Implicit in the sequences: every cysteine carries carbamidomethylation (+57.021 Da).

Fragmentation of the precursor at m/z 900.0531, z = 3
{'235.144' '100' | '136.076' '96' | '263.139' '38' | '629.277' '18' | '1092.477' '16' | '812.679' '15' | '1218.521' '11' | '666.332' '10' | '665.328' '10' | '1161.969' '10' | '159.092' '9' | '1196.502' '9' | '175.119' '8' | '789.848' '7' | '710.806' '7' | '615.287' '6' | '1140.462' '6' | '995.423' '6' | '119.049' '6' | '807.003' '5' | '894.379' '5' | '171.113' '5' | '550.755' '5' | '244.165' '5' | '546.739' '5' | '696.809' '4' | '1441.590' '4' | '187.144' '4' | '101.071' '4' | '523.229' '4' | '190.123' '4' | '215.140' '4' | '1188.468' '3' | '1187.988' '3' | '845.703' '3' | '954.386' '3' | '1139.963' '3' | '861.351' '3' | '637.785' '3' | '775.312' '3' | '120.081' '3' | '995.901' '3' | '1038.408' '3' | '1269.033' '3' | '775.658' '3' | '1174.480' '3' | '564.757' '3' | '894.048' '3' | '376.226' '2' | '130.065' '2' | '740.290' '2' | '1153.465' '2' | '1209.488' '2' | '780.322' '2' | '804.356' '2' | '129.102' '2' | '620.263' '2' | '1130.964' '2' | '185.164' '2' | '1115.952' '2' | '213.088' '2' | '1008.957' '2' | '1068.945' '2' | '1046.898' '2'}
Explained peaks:
  235.144 a2
  136.076 immonium Y
  263.139 b2
  1092.477 y9
  812.679 y19^3+
  1218.521 y19^2+
  1161.969 y18^2+
  159.092 immonium W
  175.119 y1
  995.423 y8
  894.379 precursor-17^3+
  171.113 internal-LG
  546.739 y9^2+
  1441.590 y11
  101.071 immonium Q
  523.229 y4
  845.703 y20^3+
  954.386 y14^2+
  861.351 y13^2+
  995.901 y15-18^2+
  894.048 precursor-18^3+
  376.226 b3
  1153.465 y18-17^2+
  1209.488 y19-18^2+
  780.322 y6
  1068.945 y16^2+
Candidate sequences:
1. YVLGEQTWIEYWPSQQECTSR, carrying a calcium ion in place of two protons (+37.947 Da) at an undetermined site (probable)

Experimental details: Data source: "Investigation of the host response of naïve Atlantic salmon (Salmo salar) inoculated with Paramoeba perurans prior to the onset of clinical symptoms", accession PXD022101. The specimen is from Salmo salar. Naive Atlantic salmon were challenged with the amoeba Paramoeba perurans, the cause of amoebic gill disease, and gill and serum were sampled from unchallenged controls and at 2, 3, 4, 7, 9, 11 and 14 days post-inoculation (four fish per timepoint). Label-free proteomics compared each timepoint with naive controls to characterise the early host immune response. This deposit holds serum runs only. The proteins were cleaved with trypsin. The fragmentation method was HCD, and the measurements were made on Q Exactive.